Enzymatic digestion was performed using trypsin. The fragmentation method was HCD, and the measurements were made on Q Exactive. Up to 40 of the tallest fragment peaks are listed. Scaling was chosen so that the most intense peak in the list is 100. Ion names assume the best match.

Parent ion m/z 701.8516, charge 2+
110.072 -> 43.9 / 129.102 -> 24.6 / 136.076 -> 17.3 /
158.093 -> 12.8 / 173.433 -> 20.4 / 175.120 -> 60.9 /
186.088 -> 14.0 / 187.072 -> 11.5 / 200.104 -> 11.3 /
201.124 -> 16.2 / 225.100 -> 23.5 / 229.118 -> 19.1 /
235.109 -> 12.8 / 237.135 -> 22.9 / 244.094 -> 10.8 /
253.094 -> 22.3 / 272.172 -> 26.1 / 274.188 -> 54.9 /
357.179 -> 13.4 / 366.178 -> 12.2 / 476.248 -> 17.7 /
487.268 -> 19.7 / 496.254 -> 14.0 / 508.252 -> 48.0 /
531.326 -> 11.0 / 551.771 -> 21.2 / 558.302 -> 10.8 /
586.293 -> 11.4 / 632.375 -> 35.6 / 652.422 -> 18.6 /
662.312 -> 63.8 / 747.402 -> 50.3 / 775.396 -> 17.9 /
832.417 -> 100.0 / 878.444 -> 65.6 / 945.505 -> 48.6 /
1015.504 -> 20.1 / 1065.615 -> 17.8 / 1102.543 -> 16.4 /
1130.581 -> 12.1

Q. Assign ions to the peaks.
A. 175.120 = y_1 | 476.248 = y_4 | 662.312 = y_6 | 775.396 = y_7 | 832.417 = y_8 | 945.505 = y_9 | 1130.581 = y_11 | 158.093 = y_1-NH3 | 357.179 = internal-GIGE

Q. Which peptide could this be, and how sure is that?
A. GTNGQLGIGESVDR
Reliability: very high, 98%